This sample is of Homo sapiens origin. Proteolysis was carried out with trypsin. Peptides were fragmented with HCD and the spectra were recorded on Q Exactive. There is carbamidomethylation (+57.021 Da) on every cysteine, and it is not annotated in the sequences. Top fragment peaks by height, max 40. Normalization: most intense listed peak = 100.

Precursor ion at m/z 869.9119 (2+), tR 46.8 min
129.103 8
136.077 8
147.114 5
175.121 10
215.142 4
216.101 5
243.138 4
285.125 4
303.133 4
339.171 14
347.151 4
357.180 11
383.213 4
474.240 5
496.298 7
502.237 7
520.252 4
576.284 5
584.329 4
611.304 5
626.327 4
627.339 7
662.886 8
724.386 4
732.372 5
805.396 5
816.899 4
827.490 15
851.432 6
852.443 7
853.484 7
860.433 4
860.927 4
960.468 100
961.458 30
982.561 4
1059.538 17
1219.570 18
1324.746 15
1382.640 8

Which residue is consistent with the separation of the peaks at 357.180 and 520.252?
The residue matching the gap of 163.072 is tyrosine (Y), residue mass 163.063.

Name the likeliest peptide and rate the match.
ELNYCVPMGVQTGDR (0.99)

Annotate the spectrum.
immonium Y: 136.077
y1: 175.121
a2: 215.142
b2: 243.138
b3-H2O: 339.171
b3: 357.180
b4-H2O: 502.237
b4: 520.252
y5: 576.284
y7: 732.372
y14^2: 805.396
y9: 960.468
y10: 1059.538
y11: 1219.570
y12: 1382.640